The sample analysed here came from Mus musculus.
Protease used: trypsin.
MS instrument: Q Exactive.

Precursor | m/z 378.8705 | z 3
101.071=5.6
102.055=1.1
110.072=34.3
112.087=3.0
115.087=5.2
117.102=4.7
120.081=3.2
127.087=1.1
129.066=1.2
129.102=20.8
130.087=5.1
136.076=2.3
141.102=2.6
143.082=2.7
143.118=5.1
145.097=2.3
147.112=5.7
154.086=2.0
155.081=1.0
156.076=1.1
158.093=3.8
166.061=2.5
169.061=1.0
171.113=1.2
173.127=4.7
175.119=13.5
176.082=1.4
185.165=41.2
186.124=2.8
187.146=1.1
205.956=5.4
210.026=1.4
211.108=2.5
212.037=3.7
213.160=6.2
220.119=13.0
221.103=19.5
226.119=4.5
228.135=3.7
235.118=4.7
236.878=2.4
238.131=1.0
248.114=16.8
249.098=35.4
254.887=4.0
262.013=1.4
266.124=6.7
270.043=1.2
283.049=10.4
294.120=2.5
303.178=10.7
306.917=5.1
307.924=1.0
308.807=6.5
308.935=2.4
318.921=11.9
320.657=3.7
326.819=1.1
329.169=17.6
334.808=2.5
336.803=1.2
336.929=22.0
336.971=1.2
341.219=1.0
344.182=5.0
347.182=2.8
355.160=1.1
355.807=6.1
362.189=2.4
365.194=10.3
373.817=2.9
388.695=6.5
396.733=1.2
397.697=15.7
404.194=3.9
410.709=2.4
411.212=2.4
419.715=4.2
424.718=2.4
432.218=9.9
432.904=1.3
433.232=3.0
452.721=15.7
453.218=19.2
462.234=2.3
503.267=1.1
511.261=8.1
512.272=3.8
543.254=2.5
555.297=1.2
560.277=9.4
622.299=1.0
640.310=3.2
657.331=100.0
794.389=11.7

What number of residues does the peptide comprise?
10 residues long.

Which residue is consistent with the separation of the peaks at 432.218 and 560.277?
The separation is 128.059, consistent with glutamine (Q) at residue mass 128.059.

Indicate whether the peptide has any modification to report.
No, nothing to report.

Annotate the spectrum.
y1 +R at 175.12, y3 +GA at 303.18, y4 +E at 432.22, y5 +Q at 560.28, y6 +P at 657.33, y6²⁺ at 329.17, y7 +H at 794.39, y7²⁺ at 397.70, y9²⁺ +VQ at 511.26, b2 +LV at 213.16, b3 +Q at 341.22, y1-NH3 at 158.09, y5-NH3 at 543.25, y6-NH3 at 640.31, y6-NH3²⁺ at 320.66, y7-H2O²⁺ at 388.70, y8-H2O²⁺ at 452.72, y8-NH3²⁺ at 453.22, a2 at 185.17, int(GA) at 129.07, int(PQ) at 226.12, int(VQ) at 228.14, int(HP) at 235.12, int(QH-CO) at 238.13, int(QH) at 266.12, int(PQE) at 355.16, int(VQH) at 365.19, imm Q at 101.07, imm E at 102.06, imm H at 110.07, imm R-NH3 at 112.09

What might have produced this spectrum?
LVQHPQEGAR
Confidence in the match: firm

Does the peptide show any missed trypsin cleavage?
It has none.

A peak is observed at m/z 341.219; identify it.
m/z 341.219 represents b3, namely the first 3 residues (LVQ), charge 1+.

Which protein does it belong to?
Protein phosphatase Slingshot homolog 1 (Ssh1, Q76I79), residues 555 to 564.

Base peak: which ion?
Identity of m/z 657.331: y6 - the last 6 residues (PQEGAR), charge 1+.